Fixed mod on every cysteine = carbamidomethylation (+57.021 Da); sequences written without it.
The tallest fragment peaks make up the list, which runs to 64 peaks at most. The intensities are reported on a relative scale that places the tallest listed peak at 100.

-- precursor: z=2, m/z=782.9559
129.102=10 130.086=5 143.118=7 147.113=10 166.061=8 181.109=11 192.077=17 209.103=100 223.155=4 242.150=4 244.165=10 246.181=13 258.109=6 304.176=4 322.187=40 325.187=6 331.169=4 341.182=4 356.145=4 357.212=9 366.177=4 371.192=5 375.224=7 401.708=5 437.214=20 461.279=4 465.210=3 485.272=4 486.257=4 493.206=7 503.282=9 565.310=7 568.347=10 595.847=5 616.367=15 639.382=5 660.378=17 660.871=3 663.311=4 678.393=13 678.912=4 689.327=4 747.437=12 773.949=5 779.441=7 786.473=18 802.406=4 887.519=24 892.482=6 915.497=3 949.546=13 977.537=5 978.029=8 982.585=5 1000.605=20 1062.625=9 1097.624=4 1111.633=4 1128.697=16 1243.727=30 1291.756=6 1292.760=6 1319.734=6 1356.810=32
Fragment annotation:
147.11 y1 +K
246.18 y2 +V
375.22 y3 +E
503.28 y4 +Q
616.37 y5 +L
786.47 y7 +GI
887.52 y8 +T
1000.61 y9 +L
1128.70 y10 +K
1243.73 y11 +D
1356.81 y12 +I
678.91 y12 2+
747.44 y13 2+ +H
209.10 b2 +AH
322.19 b3 +I
437.21 b4 +D
565.31 b5 +K
678.39 b6 +L
779.44 b7 +T
949.55 b9 +GI
1062.63 b10 +L
595.85 b11 2+ +Q
1319.73 b12 +E
129.10 y1-H2O
130.09 y1-NH3
357.21 y3-H2O
485.27 y4-H2O
486.26 y4-NH3
982.59 y9-H2O
304.18 b3-H2O
181.11 a2
773.95 p-H2O 2+
242.15 int(LQ)
258.11 int(QE)
366.18 int(HID)
371.19 int(LQE)
Best candidate: AHIDKLTGILQEVK - 0.99
PTMs: none
Calculated mass: 1563.8984 Da
Mass error: -0.8 ppm
Share of listed intensity explained: 75%
Bond coverage: 12 of 13
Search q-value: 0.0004
From protein: Kinesin-like protein KIF1C (KIF1C, O43896)
Organism: Homo sapiens
Measured neutral mass: 1563.897 Da
Residues whose order the peaks leave open: G8-I9

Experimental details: Digestion was done with trypsin. Instrument = Orbitrap Fusion.